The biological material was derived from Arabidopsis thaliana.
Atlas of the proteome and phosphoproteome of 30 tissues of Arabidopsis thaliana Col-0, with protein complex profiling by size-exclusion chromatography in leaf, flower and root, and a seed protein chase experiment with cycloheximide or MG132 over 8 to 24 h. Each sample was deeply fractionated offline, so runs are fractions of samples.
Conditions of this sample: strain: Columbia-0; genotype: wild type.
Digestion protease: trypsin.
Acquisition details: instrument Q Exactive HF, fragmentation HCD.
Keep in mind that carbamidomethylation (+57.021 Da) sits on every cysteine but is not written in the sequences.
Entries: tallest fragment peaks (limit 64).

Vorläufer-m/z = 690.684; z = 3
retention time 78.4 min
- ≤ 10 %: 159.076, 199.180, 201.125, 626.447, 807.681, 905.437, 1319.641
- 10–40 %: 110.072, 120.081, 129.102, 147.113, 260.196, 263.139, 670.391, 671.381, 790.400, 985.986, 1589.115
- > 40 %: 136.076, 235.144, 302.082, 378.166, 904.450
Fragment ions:
120.081  imm F
129.102  y1-H2O
136.076  imm Y
147.113  y1
235.144  a2
260.196  y2
263.139  b2
378.166  b3
790.400  y13++
904.450  y15++
985.986  y16++
Top candidate: VYDIDTQFQNSKEELLK
Probability: 0.90
Other contenders: none
Modifications: none; Formula: C92H144N22O32; Monoisotopic mass: 2069.0317 Da; Bonds covered: 6 of 16; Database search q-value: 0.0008; Order not shown by the fragments: D5-L15